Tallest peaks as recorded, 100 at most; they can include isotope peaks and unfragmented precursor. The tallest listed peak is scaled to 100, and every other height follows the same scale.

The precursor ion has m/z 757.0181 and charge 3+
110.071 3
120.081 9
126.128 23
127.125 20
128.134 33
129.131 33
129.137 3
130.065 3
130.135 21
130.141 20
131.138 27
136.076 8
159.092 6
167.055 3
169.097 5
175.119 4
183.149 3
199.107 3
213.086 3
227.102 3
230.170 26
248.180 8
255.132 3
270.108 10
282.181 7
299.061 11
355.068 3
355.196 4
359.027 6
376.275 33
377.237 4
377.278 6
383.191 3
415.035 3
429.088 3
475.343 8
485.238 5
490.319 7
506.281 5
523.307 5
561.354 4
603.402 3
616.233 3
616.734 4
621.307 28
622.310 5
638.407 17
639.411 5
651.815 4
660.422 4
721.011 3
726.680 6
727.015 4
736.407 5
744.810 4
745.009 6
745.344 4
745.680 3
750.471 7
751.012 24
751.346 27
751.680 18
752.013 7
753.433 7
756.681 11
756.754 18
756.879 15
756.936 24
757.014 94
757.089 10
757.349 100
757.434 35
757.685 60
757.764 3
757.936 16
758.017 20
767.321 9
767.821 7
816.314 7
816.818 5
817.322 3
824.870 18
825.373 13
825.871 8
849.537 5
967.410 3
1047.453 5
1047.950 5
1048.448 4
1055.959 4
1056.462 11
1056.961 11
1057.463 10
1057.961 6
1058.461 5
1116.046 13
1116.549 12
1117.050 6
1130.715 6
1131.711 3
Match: (+229.16)-FEDWC(+57.02)PEWVDYVK(+229.16) plus a calcium ion in place of two protons (+37.947 Da), site not determined
P(correct): 90%
Source protein: Sulfite reductase (tusE, A0A6P1ZFL0)
Residues: 22-34
Precursor neutral mass: 2268.032 Da
Ions assigned: 120.08 immonium F, 126.13 tag reporter, 127.13 tag reporter, 128.13 tag reporter, 129.13 tag reporter, 129.14 tag reporter, 130.14 tag reporter, 130.14 tag reporter, 131.14 tag reporter, 136.08 immonium Y, 159.09 immonium W, 230.17 tag ion, 376.28 y1, 377.24 b1, 377.28 y1 isotope, 475.34 y2, 506.28 b2, 621.31 b3, 622.31 b3 isotope, 638.41 y3, 639.41 y3 isotope, 651.82 y8^2+, 736.41 y4-NH3, 751.01 precursor-H2O^3+, 751.35 precursor-H2O^3+ isotope, 751.68 precursor-H2O^3+ 2nd isotope, 752.01 precursor-H2O^3+ 3rd isotope, 753.43 y4, 757.01 precursor^3+, 757.35 precursor^3+ isotope, 757.69 precursor^3+ 2nd isotope, 758.02 precursor^3+ 3rd isotope, 824.87 y10^2+, 825.37 y10^2+ isotope, 825.87 y10^2+ 2nd isotope, 967.41 b5

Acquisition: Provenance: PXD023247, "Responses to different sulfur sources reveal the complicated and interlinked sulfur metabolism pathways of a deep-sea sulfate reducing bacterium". The sample was obtained from Oceanidesulfovibrio marinus. The sample: run type: fraction series; strain: CS1; material: cells. Enzyme used for proteolysis: trypsin. Fragmentation: HCD; instrument: Q Exactive Plus.